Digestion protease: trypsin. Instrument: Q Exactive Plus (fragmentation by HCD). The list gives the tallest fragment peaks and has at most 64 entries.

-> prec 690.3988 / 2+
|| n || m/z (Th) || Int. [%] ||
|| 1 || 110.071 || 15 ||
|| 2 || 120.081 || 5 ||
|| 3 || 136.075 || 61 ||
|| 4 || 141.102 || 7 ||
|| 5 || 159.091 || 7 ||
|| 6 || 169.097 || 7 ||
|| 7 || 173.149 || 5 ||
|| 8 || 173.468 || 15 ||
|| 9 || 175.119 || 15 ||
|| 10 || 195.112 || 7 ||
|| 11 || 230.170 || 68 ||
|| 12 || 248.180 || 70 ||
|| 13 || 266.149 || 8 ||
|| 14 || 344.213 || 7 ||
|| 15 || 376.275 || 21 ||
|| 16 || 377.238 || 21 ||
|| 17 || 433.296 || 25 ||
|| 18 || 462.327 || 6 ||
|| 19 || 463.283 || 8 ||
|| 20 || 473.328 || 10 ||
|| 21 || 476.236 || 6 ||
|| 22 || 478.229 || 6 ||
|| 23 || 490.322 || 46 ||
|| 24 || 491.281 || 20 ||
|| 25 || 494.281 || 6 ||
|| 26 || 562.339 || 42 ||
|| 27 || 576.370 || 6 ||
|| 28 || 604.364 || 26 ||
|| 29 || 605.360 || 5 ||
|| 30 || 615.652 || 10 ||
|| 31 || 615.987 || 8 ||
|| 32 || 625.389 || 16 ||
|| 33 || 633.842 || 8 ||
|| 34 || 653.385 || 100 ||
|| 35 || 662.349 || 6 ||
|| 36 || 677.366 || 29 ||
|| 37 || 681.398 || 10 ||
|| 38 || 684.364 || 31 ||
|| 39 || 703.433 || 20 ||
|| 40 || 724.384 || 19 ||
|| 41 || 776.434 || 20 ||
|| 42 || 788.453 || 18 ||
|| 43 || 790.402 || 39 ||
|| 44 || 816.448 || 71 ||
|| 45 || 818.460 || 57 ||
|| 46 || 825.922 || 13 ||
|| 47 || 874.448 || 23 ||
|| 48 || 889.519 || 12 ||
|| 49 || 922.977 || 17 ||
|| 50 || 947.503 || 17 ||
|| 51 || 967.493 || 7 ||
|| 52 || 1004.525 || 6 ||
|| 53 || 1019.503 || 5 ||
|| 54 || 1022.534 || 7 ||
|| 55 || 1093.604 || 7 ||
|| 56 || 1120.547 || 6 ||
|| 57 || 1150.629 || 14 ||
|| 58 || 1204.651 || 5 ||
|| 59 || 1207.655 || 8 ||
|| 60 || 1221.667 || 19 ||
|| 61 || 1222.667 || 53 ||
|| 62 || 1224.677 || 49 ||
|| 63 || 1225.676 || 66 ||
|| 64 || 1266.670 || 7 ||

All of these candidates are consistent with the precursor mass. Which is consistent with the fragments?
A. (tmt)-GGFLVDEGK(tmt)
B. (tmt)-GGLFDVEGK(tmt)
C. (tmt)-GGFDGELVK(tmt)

A
Matched b and y ions: 14 for A, 10 for B and 6 for C.

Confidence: near certain
Identified fragments: 230.170: intact tag, 818.460: b6, 562.339: y3, 677.366: y4, 604.364: b4, 433.296: y2, 376.275: y1, 776.434: y5, 491.281: b3, 703.433: b5, 947.503: b7, 889.519: y6, 681.398: parent-H2O++, 463.283: a3, 1093.604: y8, 344.213: b2, 1004.525: b8, 576.370: a4, 120.081: Imm-F